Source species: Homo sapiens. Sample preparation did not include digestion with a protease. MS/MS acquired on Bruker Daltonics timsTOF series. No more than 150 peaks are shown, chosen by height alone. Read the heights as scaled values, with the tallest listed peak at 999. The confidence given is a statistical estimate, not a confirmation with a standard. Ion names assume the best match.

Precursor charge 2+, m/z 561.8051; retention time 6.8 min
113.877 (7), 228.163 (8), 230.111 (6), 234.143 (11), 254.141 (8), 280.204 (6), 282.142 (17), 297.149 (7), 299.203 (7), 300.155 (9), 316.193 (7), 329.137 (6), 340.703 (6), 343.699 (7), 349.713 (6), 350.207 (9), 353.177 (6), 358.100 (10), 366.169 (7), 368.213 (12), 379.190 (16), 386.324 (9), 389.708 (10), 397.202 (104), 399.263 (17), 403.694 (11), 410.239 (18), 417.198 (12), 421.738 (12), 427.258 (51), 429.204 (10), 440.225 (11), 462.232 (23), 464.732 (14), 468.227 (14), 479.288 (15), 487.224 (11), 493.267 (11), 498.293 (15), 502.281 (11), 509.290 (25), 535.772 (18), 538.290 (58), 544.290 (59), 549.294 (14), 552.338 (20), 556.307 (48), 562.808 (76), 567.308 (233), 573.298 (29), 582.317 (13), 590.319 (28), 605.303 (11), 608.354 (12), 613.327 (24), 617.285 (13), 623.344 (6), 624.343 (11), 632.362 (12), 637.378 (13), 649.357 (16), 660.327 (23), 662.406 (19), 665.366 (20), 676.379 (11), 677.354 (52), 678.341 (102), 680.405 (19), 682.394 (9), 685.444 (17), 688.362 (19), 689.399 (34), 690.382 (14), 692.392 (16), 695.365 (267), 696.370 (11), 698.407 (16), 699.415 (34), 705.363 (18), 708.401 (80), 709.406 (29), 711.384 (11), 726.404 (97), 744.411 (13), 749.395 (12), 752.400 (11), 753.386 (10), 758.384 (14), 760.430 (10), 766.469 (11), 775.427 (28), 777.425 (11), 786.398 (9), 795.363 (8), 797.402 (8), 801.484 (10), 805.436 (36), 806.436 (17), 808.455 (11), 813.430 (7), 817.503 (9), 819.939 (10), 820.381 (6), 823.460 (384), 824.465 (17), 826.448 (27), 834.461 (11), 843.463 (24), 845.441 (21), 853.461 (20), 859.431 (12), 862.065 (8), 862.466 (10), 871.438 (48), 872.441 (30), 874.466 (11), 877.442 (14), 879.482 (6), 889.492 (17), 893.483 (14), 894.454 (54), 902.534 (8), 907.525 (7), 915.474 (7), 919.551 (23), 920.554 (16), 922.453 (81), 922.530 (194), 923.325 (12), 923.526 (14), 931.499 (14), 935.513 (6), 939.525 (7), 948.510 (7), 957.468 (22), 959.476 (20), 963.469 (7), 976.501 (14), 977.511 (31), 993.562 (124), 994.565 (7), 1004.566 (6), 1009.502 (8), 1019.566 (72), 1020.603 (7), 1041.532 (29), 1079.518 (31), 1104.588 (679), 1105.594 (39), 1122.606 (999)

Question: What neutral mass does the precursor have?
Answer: Multiplying (m/z − 1.00728) by 2 gives a neutral mass of 1121.596 Da.

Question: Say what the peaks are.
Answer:
m/z 234.14: y2 +SK
m/z 397.20: y3 +Y
m/z 567.31: y5 +GI
m/z 695.37: y6 +Q
m/z 823.46: y7 +K
m/z 922.53: y8 +V
m/z 993.56: y9 +A
m/z 300.16: b3 +EAV
m/z 556.31: b5 +KQ
m/z 613.33: b6 +G
m/z 726.40: b7 +I
m/z 976.50: b9 +YS
m/z 379.19: y3-H2O
m/z 493.27: y4-NH3
m/z 549.29: y5-H2O
m/z 677.35: y6-H2O
m/z 678.34: y6-NH3
m/z 282.14: b3-H2O
m/z 410.24: b4-H2O
m/z 538.29: b5-H2O
m/z 708.40: b7-H2O
m/z 959.48: b9-NH3
m/z 698.41: a7
m/z 948.51: a9
m/z 1122.61: p
m/z 299.20: internal AVK
m/z 427.26: internal AVKQ
m/z 462.23: internal QGIY
m/z 696.37: y6 iso1
m/z 709.41: b7-H2O iso1
m/z 824.47: y7 iso1
m/z 923.53: y8 iso1
m/z 994.57: y9 iso1

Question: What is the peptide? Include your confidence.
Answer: EAVKQGIYSK, firm

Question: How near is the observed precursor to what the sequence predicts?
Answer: The theoretical value, m/z 561.8113, yields a relative error of -11.1 ppm.

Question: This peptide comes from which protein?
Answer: Guanylate-binding protein 5 (GBP5, Q96PP8), residues 418 to 427.

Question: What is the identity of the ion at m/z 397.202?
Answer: The ion y3 gives the peak at m/z 397.202; it corresponds to the last 3 residues (YSK), charge 1+.

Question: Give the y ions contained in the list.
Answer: y2, y3, y5, y6, y7, y8 and y9.